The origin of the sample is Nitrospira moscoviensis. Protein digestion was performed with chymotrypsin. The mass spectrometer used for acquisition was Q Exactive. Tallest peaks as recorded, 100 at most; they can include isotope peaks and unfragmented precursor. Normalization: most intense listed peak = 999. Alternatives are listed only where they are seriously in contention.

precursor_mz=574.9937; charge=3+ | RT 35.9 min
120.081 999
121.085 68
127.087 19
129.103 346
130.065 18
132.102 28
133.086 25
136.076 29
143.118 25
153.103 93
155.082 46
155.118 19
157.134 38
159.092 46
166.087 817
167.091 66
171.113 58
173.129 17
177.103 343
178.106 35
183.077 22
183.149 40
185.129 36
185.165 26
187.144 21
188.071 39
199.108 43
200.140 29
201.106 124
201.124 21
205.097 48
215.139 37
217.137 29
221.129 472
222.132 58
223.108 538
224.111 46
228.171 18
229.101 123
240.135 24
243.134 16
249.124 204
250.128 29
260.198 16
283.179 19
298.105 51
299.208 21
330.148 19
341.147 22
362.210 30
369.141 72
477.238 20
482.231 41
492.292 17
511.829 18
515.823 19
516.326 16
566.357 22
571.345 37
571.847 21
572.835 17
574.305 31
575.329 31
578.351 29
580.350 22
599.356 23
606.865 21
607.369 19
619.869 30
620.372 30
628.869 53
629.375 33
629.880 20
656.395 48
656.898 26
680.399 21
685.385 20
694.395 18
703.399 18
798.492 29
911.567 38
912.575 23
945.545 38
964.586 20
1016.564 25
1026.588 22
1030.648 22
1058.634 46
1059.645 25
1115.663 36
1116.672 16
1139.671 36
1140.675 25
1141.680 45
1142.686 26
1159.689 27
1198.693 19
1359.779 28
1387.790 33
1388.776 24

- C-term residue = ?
  Phenylalanine, F.

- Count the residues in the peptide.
  Length: 15 residues.

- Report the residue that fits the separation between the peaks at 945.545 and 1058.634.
  For a gap of 113.089, the match is leucine or isoleucine (L/I), with residue mass 113.084.

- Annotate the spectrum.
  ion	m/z
imm. F	120.081
y1	166.087
y2	223.108
a2	221.129
b2	249.124
internal PM-CO	201.106
internal PM	229.101
imm. F iso1	121.085
y1 iso1	167.091
internal IG	171.113
a2 iso1	222.132
b11++	628.869
y2-H2O	205.097
y2 iso1	224.111
b9	1058.634
b10-H2O	1141.680
internal TP	199.108
b8	945.545
internal LA-CO	157.134
b10-H2O++	571.345
internal IT	215.139
internal LA	185.129
b12	1387.790
b11++ iso1	629.375
b11-NH3++	620.372
b3	362.210
b11-H2O++	619.869
b2 iso1	250.128
a12	1359.779
b10	1159.689
b10-H2O iso1	1142.686
b9 iso1	1059.645
internal IG-CO	143.118
a9	1030.648
b10++	580.350
internal IT-CO	187.144
b10-H2O++ iso1	571.847
b12-H2O++	685.385
b11++ iso2	629.880
b4	477.238
internal TPM	330.148
b12++	694.395

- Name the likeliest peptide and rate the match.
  {"TFLDKRLAITPMIGF": "high"}

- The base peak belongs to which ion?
  m/z 120.081, ion imm. F, the immonium ion of phenylalanine.

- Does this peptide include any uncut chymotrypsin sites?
  Number missed: 3, directly after F2, L3 and L7.